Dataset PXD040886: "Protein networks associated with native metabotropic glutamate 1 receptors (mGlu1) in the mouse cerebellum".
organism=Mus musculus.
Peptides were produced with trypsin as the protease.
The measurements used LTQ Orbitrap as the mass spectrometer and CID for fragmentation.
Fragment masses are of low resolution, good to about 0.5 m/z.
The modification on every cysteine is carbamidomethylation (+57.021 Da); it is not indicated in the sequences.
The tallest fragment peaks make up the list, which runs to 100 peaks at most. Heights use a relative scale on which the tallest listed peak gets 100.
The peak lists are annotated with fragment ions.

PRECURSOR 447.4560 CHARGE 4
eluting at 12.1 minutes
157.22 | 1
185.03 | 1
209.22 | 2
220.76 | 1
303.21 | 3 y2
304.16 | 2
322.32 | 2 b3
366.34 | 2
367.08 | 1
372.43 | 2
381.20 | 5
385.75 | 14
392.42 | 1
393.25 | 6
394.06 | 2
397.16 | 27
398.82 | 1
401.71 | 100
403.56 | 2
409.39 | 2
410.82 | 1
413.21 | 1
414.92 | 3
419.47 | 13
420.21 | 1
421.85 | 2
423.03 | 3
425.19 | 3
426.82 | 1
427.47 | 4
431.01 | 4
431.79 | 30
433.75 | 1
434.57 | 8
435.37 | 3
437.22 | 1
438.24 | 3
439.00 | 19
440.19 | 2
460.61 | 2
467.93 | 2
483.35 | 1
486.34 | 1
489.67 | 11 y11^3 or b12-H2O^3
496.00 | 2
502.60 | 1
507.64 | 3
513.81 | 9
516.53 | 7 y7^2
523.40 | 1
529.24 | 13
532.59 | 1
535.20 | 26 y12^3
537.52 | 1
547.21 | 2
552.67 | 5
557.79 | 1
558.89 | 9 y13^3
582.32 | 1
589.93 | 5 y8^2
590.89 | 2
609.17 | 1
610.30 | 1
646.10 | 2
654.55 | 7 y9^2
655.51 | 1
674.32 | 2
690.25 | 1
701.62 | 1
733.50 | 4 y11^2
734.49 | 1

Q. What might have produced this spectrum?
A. LAHSAEM[+15.9949]YHYQHQR (confidence 99%)

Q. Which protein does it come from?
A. Neural proliferation differentiation and control protein 1 (Npdc1, Q64322), residues 249 to 262.

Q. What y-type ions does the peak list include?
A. y2, y7, y8, y9, y11, y12 and y13.